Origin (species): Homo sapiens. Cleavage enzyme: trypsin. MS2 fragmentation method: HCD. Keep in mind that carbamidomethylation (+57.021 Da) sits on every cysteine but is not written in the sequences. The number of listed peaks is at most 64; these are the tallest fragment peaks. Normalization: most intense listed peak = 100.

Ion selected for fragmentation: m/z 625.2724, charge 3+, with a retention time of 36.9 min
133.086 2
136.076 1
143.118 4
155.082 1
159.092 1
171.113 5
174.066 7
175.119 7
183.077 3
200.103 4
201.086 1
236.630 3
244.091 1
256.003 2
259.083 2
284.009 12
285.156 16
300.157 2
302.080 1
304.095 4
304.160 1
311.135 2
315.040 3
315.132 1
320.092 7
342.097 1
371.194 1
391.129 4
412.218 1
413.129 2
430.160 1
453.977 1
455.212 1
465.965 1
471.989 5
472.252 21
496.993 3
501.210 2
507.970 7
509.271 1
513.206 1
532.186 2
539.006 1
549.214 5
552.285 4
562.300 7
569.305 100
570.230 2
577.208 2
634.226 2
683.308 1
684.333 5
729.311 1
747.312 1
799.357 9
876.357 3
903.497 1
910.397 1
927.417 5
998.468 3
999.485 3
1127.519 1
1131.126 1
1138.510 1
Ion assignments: 143.118 -> int GL-28, 159.092 -> immonium W, 171.113 -> int GL, 175.119 -> y_1, 183.077 -> int EA-18, 200.103 -> int AQ, 201.086 -> int EA, 236.630 -> y_4(2+), 285.156 -> y_5(2+), 300.157 -> int GLE, 302.080 -> b_3-18, 304.160 -> y_2, 315.132 -> int AQD, 320.092 -> b_3, 371.194 -> int GLEA, 391.129 -> b_4, 430.160 -> int AQDD, 455.212 -> y_8-18(2+), 472.252 -> y_4, 549.214 -> a_5, 569.305 -> y_5, 570.230 -> b_6-64, 577.208 -> b_5, 634.226 -> b_6, 684.333 -> y_6, 729.311 -> b_7-18, 747.312 -> b_7, 799.357 -> y_7, 876.357 -> b_8, 910.397 -> y_8-17, 927.417 -> y_8
Proposed sequence: GDM(ox)AWGLEAQDDPPAER
Confidence: 99%
PTMs: oxidation on M3; Chemical formula: C78H116N22O30S; Theoretical neutral mass: 1872.7948 Da; Precursor error: +0.3 ppm; Intensity explained: 71%; From protein: Zinc finger protein 19 (ZNF19, P17023); Location: 69-85; Protein's organism: Homo sapiens; Neutral mass: 1872.795 Da